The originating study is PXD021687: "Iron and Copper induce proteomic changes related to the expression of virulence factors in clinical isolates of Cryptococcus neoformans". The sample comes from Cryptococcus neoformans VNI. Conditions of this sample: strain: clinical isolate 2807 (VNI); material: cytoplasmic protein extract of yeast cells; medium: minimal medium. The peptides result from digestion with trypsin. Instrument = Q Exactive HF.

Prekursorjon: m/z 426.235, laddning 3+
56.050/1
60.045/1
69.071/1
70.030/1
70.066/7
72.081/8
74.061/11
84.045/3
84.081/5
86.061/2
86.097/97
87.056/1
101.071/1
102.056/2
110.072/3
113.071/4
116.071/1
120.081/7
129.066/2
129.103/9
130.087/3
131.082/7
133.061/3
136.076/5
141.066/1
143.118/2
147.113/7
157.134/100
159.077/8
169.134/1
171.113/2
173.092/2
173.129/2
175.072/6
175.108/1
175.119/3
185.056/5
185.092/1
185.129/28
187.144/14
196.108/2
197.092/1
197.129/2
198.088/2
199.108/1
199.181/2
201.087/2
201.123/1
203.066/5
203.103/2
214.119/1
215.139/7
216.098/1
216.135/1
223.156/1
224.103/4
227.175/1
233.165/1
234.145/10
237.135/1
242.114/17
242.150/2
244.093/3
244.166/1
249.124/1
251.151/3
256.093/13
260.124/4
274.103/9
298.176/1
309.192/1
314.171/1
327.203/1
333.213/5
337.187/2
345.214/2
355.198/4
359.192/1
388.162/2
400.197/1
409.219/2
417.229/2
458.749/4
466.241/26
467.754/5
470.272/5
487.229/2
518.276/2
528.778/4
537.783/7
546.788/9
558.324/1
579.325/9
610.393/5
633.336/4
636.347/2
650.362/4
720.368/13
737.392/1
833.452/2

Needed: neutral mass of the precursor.
Result 1275.683 Da; calc: (m/z − 1.00728) × 3.

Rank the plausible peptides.
  ALGTTLSYHVSK (prob. 0.99)

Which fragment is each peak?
{"Imm-S": 60.05, "Imm-V": 72.08, "y1^2": 74.06, "Imm-K-17": 84.08, "Imm-L/I": 86.10, "Imm-H": 110.07, "y1-18": 129.10, "y1-17": 130.09, "GT-28 internal": 131.08, "Imm-Y": 136.08, "GT-18 internal": 141.07, "LG-28 internal": 143.12, "y1": 147.11, "a2": 157.13, "GT internal": 159.08, "LG internal": 171.11, "LS-28 internal": 173.13, "TT-28 internal": 175.11, "TT-18 internal": 185.09, "b2": 185.13, "TL-28 internal": 187.14, "TL-18 internal": 197.13, "LS internal": 201.12, "TT internal": 203.10, "TL internal": 215.14, "y2-18": 216.14, "y2": 234.15, "HV internal": 237.14, "GTT-18 internal": 242.11, "b3": 242.15, "GTT internal": 260.12, "y3": 333.21, "SYH internal": 388.16, "YHV internal": 400.20, "y7^2": 417.23, "y8-18^2": 458.75, "y8^2": 467.75, "y4": 470.27, "SYHV internal": 487.23, "y9^2": 518.28, "y10-18^2": 537.78, "y10^2": 546.79, "y5": 633.34, "y6": 720.37, "y7": 833.45}

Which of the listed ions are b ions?
b2 and b3.

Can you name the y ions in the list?
y1, y2, y3, y4, y5, y6, y7, y8, y9 and y10.

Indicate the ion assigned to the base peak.
The signal at m/z 157.134 is annotated a2: the first 2 residues (AL), charge 1+, minus CO.

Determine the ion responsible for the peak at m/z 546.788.
The peak at m/z 546.788 belongs to y10^2, i.e. the last 10 residues (GTTLSYHVSK), charge 2+.